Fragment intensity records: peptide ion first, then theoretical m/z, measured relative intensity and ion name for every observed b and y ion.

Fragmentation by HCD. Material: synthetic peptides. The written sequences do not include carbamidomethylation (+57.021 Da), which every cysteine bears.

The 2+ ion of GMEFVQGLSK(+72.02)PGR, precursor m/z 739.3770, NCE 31
> pk 786.45 100 y7
> pk 914.51 97 y8
> pk 329.19 75 y3
> pk 1013.57 68 y9
> pk 175.12 54 y1
> pk 616.34 45 y5
> pk 189.07 44 b2
> pk 318.11 42 b3
> pk 729.43 27 y6
> pk 1160.64 22 y10
> pk 465.18 16 b4
> pk 529.31 15 y4
> pk 652.32 15 b12^2
> pk 564.25 13 b5
> pk 232.14 6 y2
> pk 1149.56 4 b10
> pk 575.28 2 b10^2
> pk 457.76 2 y8^2
> pk 1289.68 1 y11

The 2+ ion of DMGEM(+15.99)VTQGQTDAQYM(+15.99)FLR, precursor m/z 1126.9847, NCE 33
> pk 1345.62 100 y11
> pk 175.12 86 y1
> pk 1574.73 69 y13
> pk 580.17 61 b5
> pk 433.14 53 b4
> pk 435.27 52 y3
> pk 1160.54 48 y9
> pk 1473.68 44 y12
> pk 944.47 42 y7
> pk 745.37 35 y5
> pk 247.07 30 b2
> pk 1059.49 27 y8
> pk 780.29 27 b7
> pk 582.31 26 y4
> pk 304.10 25 b3
> pk 288.20 24 y2
> pk 679.24 21 b6
> pk 1673.80 20 y14

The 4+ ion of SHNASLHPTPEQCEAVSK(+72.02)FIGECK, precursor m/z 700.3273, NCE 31
> pk 225.10 100 b2
> pk 650.31 93 b12^2
> pk 147.11 85 y1
> pk 586.28 81 b11^2
> pk 447.22 71 y11^3
> pk 747.35 43 b7
> pk 610.29 38 b6
> pk 1042.51 32 b10
> pk 945.45 24 b9
> pk 1151.55 23 y19^2
> pk 1230.58 22 y21^2
> pk 1040.51 19 y8
> pk 374.18 17 b7^2
> pk 410.18 17 b4
> pk 953.48 15 y7
> pk 652.30 14 y16^3
> pk 339.14 13 b3
> pk 493.21 13 y4
> pk 977.95 11 y16^2
> pk 282.14 11 b8^3
> pk 521.76 9 b10^2
> pk 904.42 9 y23^3
> pk 1171.55 9 b11
> pk 923.41 8 b17^2
> pk 1210.61 8 y10
> pk 1097.01 7 b19^2
> pk 422.71 7 b8^2
> pk 520.76 7 y8^2
> pk 844.41 7 b8
> pk 436.19 6 y3
> pk 497.21 6 b5
> pk 391.19 5 b11^3
> pk 433.87 5 b12^3
> pk 1299.61 5 b12
> pk 543.25 4 y13^3
> pk 307.14 3 y2
> pk 218.60 3 y3^2
> pk 830.36 1 b15^2

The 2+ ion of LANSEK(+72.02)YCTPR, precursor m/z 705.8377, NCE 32
> pk 175.12 100 y1
> pk 272.17 88 y2
> pk 185.13 61 b2
> pk 373.22 37 y3
> pk 515.25 21 b5
> pk 299.17 17 b3
> pk 1226.55 12 y9
> pk 386.20 10 b4
> pk 878.43 7 b7
> pk 696.31 6 y5
> pk 649.30 4 y10^2
> pk 715.36 3 b6

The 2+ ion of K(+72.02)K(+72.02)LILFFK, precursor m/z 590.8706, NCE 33
> pk 294.18 100 y2
> pk 147.11 95 y1
> pk 780.50 81 y6
> pk 401.24 62 b2
> pk 314.21 53 b4^2
> pk 441.25 49 y3
> pk 514.32 43 b3
> pk 667.42 33 y5
> pk 554.33 30 y4
> pk 740.49 28 b5
> pk 627.41 27 b4
> pk 980.62 26 y7

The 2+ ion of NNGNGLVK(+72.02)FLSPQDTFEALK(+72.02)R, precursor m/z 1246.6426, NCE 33
> pk 1276.65 100 y10
> pk 1363.69 83 y11
> pk 1476.77 45 y12
> pk 1623.84 44 y13
> pk 936.51 44 y7
> pk 1823.95 36 y14
> pk 175.12 25 y1
> pk 559.36 19 y4
> pk 375.24 17 y2
> pk 1923.02 14 y15
> pk 229.09 10 b2
> pk 1051.54 7 y8
> pk 488.32 7 y3
> pk 835.47 6 y6
> pk 286.11 5 b3
> pk 457.18 5 b5
> pk 688.40 5 y5
> pk 1179.60 4 y9
> pk 570.26 4 b6
> pk 400.16 3 b4
> pk 869.45 3 b8
> pk 669.33 3 b7

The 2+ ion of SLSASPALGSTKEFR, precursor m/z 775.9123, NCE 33
> pk 1008.55 100 y9
> pk 688.86 27 b14^2
> pk 175.12 27 y1
> pk 1376.71 13 b14
> pk 201.12 5 b2
> pk 614.31 4 b7
> pk 615.32 4 b13^2
> pk 1229.64 3 b13
> pk 727.40 2 b8
> pk 784.42 1 b9
> pk 288.16 1 b3

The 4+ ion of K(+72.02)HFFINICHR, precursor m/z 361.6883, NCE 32
> pk 175.12 100 y1
> pk 338.18 77 b2
> pk 312.18 44 y2
> pk 415.21 19 y9^3
> pk 632.32 16 b4
> pk 156.59 8 y2^2
> pk 859.45 8 b6
> pk 745.40 7 b5
> pk 430.23 6 b6^2
> pk 169.59 5 b2^2

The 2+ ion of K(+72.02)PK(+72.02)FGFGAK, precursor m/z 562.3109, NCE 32
> pk 462.25 100 y8^2
> pk 923.50 80 y8
> pk 147.11 52 y1
> pk 626.33 47 y6
> pk 498.29 40 b3
> pk 826.45 35 y7
> pk 298.18 25 b2
> pk 479.26 20 y5
> pk 702.38 15 b5
> pk 218.15 14 y2
> pk 275.17 14 y3
> pk 422.24 13 y4
> pk 906.47 6 b7
> pk 645.36 5 b4
> pk 240.13 5 y5^2
> pk 453.74 3 b7^2
> pk 977.51 2 b8
> pk 351.69 2 b5^2

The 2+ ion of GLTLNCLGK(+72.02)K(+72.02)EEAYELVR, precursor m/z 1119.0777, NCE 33
> pk 1465.75 100 y11
> pk 1208.62 44 y9
> pk 1008.50 43 y8
> pk 175.12 40 y1
> pk 272.16 29 b3
> pk 1578.84 29 y12
> pk 879.46 21 y7
> pk 750.41 20 y6
> pk 1408.73 17 y10
> pk 679.38 16 y5
> pk 387.27 15 y3
> pk 274.19 14 y2
> pk 171.11 13 b2
> pk 516.31 11 y4
> pk 829.42 7 b8

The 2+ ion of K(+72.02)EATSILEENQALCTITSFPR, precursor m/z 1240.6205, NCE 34
> pk 175.12 100 y1
> pk 401.20 98 b3
> pk 330.17 66 b2
> pk 607.32 66 y5
> pk 821.45 43 y7
> pk 272.17 40 y2